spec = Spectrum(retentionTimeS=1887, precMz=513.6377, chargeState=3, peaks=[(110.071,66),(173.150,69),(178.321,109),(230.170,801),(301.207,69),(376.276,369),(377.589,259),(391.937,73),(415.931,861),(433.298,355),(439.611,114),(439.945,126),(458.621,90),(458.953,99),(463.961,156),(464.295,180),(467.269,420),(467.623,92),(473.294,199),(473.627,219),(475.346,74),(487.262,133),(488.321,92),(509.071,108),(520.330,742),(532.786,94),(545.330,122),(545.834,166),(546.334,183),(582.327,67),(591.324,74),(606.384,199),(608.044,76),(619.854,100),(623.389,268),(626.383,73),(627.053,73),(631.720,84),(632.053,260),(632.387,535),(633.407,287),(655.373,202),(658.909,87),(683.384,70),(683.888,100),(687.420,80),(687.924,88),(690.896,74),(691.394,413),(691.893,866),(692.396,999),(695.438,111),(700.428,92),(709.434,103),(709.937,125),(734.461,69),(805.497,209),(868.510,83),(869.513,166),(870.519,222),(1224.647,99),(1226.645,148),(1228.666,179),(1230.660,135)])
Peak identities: 376.276 is y1 +K(+229.16), 475.346 is y2 +V, 606.384 is y3 +M, 619.854 is y6++ +C(+57.02)K(+229.16)D, 301.207 is b1 +(+229.16)-A, 467.269 is b4++ +C(+57.02)K(+229.16)D, 532.786 is b5++ +M, 582.327 is b6++ +V, 230.170 is whole tag
Peptide candidates:
1) (+229.16)-AC(+57.02)K(+229.16)DMVK(+229.16), 90%
Modifications: a TMT 6/10/11-plex tag on the N-terminus, carbamidomethylation on C2, a TMT 6/10/11-plex tag on K3 and a TMT 6/10/11-plex tag on K7; Theoretical neutral mass: 1537.8929 Da; Intensity explained: 17%; Bonds covered: 4 of 6; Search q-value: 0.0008; Protein match: DNA (cytosine-5)-methyltransferase 1 (DNMT1, P26358); Location: 669-675; Observed mass: 1537.891 Da

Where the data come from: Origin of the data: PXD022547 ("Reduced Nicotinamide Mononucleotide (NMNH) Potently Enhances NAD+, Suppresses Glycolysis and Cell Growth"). The sample is from Homo sapiens. Recorded for this sample: material: cultured cells. Protein cleavage by trypsin. How were the spectra acquired? On Orbitrap Fusion Lumos, using HCD.